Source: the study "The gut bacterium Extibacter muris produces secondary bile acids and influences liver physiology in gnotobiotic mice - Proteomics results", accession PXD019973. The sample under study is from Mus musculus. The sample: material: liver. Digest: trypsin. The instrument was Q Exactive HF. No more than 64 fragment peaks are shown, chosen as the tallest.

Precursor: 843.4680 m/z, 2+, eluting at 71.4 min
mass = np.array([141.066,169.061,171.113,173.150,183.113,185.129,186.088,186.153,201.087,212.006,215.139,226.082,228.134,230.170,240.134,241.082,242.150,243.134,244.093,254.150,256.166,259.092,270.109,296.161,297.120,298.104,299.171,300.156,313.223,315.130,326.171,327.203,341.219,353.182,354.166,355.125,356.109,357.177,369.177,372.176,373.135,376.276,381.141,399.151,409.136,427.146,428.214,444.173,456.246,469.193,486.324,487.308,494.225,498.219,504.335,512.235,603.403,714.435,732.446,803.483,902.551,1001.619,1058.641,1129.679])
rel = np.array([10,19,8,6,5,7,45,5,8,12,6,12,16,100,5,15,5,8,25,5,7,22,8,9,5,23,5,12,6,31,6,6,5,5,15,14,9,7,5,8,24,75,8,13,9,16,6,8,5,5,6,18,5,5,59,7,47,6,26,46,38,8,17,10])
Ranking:
1. ANEELAGVVAEVQK[TMT6plex] | 99%
Modifications: a TMT 6/10/11-plex tag on K14 | Error: +0.9 ppm | Bonds covered: 12 of 13 | Protein: Arginase-1 (Arg1, Q61176) | Protein positions: 76-89 | Taxon: Mus musculus | Measured neutral mass: 1684.921 Da | Order not shown by the fragments: A1-N2
Fragment ions: intact tag = 230.170 | y1 = 376.276 | y2 = 504.335 | y3 = 603.403 | y5 = 803.483 | b2 = 186.088 | y6 = 902.551 | b3 = 315.130 | y4 = 732.446 | internal-NE = 244.093 | internal-NEE = 373.135 | b3-NH3 = 298.104 | internal-EE = 259.092 | b2-NH3 = 169.061 | y2-NH3 = 487.308 | y8 = 1058.641 | b4-NH3 = 427.146 | internal-VQ = 228.134 | internal-EE-H2O = 241.082 | internal-EEL-H2O = 354.166 | internal-NEE-H2O = 355.125 | internal-NE-H2O = 226.082 | internal-VAE = 300.156 | y9 = 1129.679 | internal-EEL = 372.176 | internal-AE = 201.087 | b4 = 444.173 | y7 = 1001.619 | internal-VA = 171.113 | internal-EL = 243.134 | internal-GVV = 256.166 | internal-EVQ = 357.177 | internal-LA = 185.129 | internal-AGVV = 327.203 | y2-H2O = 486.324 | internal-EL-CO = 215.139 | internal-AEVQ = 428.214 | y4-H2O = 714.435 | internal-LAG = 242.150 | b3-H2O = 297.120 | internal-LAGV = 341.219